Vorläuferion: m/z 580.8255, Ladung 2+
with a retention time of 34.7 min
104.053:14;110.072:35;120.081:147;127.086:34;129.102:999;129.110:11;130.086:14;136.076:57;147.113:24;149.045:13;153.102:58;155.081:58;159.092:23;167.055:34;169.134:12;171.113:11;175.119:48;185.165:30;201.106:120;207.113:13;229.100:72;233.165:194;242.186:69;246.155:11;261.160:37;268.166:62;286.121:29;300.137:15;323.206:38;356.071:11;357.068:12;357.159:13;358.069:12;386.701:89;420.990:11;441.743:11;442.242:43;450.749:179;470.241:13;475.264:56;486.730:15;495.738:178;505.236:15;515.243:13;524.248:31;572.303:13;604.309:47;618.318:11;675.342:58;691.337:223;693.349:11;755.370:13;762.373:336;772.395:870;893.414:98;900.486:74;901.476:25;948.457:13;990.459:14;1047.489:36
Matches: {"FLKPGLENSR": 0.99}
Mods: none; Formula: C52H85N15O15; Mass error: +1.3 ppm; Bonds covered: 6 of 9; Protein: Sterol carrier protein 2 (SCP2, A0ABI7ZBT2); Protein positions: 38-47
Fragment assignments: 175.119 -> y_1, 505.236 -> y_4, 618.318 -> y_5, 675.342 -> y_6, 772.395 -> y_7, 386.701 -> y_7^2+, 900.486 -> y_8, 450.749 -> y_8^2+, 261.160 -> b_2, 755.370 -> y_7-NH3, 441.743 -> b_8-NH3^2+, 233.165 -> a_2, 268.166 -> internal PGL, 120.081 -> immonium F

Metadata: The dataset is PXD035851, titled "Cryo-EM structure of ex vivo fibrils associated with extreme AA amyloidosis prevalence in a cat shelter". Species of origin: Felis catus. Recorded for this sample: strain: domestic short hair; material: kidney; health: AA amyloidosis with renal failure; setting: animal shelter. Proteins were subjected to digestion with trypsin. Mass spectrometer Q Exactive, fragmentation HCD.